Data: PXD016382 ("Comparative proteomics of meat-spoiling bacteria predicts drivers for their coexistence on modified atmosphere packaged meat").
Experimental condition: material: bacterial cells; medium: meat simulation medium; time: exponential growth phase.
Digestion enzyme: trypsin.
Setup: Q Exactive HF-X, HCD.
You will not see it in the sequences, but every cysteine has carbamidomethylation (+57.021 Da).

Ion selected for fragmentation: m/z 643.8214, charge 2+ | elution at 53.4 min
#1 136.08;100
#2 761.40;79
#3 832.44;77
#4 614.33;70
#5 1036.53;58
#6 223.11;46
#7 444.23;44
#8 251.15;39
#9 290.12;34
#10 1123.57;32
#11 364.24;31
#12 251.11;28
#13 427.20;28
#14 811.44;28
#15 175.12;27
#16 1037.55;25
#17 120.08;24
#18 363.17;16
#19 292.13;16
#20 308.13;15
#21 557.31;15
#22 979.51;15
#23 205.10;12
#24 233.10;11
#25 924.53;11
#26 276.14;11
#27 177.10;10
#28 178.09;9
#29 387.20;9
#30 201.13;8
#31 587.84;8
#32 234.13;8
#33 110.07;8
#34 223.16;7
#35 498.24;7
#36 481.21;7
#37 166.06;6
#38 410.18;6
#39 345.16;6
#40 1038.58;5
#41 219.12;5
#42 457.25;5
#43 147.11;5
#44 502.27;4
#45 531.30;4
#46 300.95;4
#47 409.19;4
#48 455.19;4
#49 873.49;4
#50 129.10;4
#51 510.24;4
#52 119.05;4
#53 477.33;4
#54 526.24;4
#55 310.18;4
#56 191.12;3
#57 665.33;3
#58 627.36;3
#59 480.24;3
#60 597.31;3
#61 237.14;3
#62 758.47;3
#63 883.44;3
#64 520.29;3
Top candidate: YSGFAFGLGPDR - high
Elemental formula: C60H83N15O17
Calculated mass: 1285.6091 Da
Mass error: +14.8 ppm
Intensity explained: 73%
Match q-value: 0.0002
Species: Carnobacterium maltaromaticum
Measured neutral mass: 1285.628 Da
Order not fixed by the main ion series: P10-D11
Explained peaks: {"120.08": "imm. F", "136.08": "imm. Y", "175.12": "y1", "177.10": "int. GF-CO", "191.12": "int. FA-CO", "205.10": "int. GF", "219.12": "int. FA", "223.11": "a2", "233.10": "b2-H2O", "251.11": "b2", "276.14": "int. GFA", "290.12": "b3-H2O", "292.13": "int. SGF", "308.13": "b3", "363.17": "int. SGFA", "387.20": "y3", "427.20": "y4-NH3", "444.23": "y4", "455.19": "b4", "526.24": "b5", "557.31": "y5", "597.31": "y6-NH3", "614.33": "y6", "761.40": "y7", "832.44": "y8", "979.51": "y9", "1036.53": "y10", "1123.57": "y11"}
Likely interfering peptide: LHLIPSGIFYK (2+), giving y1 147.11, b2 251.15, y2 310.18, b3 364.24, y3 457.25, b4 477.33, y5 627.36, y7 811.44, y8 924.53